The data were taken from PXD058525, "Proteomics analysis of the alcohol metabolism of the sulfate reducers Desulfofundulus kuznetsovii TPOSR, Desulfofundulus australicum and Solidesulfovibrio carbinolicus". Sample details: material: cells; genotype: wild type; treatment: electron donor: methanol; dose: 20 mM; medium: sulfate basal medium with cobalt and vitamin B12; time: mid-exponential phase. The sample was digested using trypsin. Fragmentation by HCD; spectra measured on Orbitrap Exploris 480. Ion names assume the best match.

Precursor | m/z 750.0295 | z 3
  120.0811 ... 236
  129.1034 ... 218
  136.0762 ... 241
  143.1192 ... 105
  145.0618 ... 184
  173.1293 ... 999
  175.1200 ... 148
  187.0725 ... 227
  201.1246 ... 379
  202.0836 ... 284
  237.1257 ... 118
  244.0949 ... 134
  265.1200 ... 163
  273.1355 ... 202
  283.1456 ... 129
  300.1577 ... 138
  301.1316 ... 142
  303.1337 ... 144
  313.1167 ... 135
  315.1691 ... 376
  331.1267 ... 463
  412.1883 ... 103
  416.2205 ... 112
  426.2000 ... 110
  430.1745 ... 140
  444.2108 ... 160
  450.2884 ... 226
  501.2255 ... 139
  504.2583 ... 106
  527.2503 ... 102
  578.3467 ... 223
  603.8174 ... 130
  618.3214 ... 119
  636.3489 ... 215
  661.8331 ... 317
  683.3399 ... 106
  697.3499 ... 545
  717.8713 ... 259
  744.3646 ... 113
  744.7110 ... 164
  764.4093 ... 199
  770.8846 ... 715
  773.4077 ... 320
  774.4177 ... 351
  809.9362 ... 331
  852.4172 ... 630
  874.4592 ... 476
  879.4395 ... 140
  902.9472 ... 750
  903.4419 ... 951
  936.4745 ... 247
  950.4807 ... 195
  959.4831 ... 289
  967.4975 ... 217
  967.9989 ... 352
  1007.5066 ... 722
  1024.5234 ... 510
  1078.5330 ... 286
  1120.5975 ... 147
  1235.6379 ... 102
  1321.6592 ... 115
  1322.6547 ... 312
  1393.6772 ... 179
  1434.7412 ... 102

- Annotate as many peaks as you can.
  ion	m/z
y1	175.1200
y3	450.2884
y5	636.3489
y6	773.4077
y7	936.4745
y8	1007.5066
y8++	504.2583
y9	1120.5975
y10++	618.3214
y11	1322.6547
y11++	661.8331
y12++	697.3499
y13++	770.8846
y14++	852.4172
y15++	902.9472
y16++	959.4831
b2	145.0618
b3	202.0836
b4	331.1267
b5	444.2108
y16-H2O++	950.4807
b4-H2O	313.1167
b5-H2O	426.2000
b6-H2O	527.2503
a4	303.1337
internal GE	187.0725
internal TY-CO	237.1257
internal GGE	244.0949
internal TY	265.1200
internal YH-CO	273.1355
internal GEL	300.1577
internal YH	301.1316
internal TYF	412.1883
F immonium	120.0811
Y immonium	136.0762
y15++ 13C	903.4419

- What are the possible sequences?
  SGGELTYFASDIAYHADKFR
Posterior probability: 0.99
Apparently also in the isolation window: TVNWEAIIDKAGADADFKQR [z=3] - b2 201.1246, b3 315.1691, y4 578.3467, y6 764.4093, y7 879.4395, y10 1078.5330, y12 1321.6592, y13 1434.7412